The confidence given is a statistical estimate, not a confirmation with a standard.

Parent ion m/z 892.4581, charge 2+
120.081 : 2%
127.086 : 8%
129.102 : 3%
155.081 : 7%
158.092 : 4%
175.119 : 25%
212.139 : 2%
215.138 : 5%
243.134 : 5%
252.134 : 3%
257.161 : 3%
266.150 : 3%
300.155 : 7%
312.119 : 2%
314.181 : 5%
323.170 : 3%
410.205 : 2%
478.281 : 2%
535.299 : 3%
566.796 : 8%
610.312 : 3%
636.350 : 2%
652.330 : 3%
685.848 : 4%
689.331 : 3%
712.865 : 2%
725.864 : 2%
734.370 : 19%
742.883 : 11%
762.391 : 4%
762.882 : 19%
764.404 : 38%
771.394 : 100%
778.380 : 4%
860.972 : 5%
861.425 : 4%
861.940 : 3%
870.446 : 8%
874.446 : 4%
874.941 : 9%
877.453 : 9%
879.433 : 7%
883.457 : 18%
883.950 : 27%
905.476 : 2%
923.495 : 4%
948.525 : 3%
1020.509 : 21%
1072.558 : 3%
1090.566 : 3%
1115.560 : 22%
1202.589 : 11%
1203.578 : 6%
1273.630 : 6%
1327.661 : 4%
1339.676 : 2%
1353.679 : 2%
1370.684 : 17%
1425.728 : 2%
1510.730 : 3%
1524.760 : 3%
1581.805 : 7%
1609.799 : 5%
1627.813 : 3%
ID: LEGPPASPRDGATGFGVR
P(correct): 0.99
Runners-up: none
Formula: C77H122N24O25
Bonds covered: 11 of 17
Observed mass: 1782.902 Da
Assigned peaks: {"y(1)": 175.12, "y(4)": 478.28, "y(5)": 535.30, "y(6)": 636.35, "y(8)": 764.40, "y(9)": 879.43, "y(11)^2": 566.80, "y(12)^2": 610.31, "y(15)^2": 742.88, "y(16)^2": 771.39, "b(2)": 243.13, "b(3)": 300.16, "b(7)": 652.33, "b(9)": 905.48, "b(10)": 1020.51, "b(16)": 1510.73, "b(17)": 1609.80, "y(1)-NH3": 158.09, "y(2)-NH3": 257.16, "y(3)-NH3": 314.18, "y(9)-H2O": 861.43, "y(11)-NH3": 1115.56, "y(12)-NH3": 1202.59, "y(13)-NH3": 1273.63, "y(14)-NH3": 1370.68, "y(14)-NH3^2": 685.85, "y(15)-NH3^2": 734.37, "y(16)-NH3": 1524.76, "y(16)-H2O^2": 762.39, "y(16)-NH3^2": 762.88, "a(2)": 215.14, "a(17)": 1581.81, "precursor-H2O^2": 883.46, "precursor-NH3^2": 883.95, "internal GP-CO": 127.09, "internal GP": 155.08, "internal GPP": 252.13, "internal PPA": 266.15, "internal GPPA": 323.17, "F immonium": 120.08}

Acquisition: The peptide ions were fragmented by HCD. The sample consists of synthetic peptides.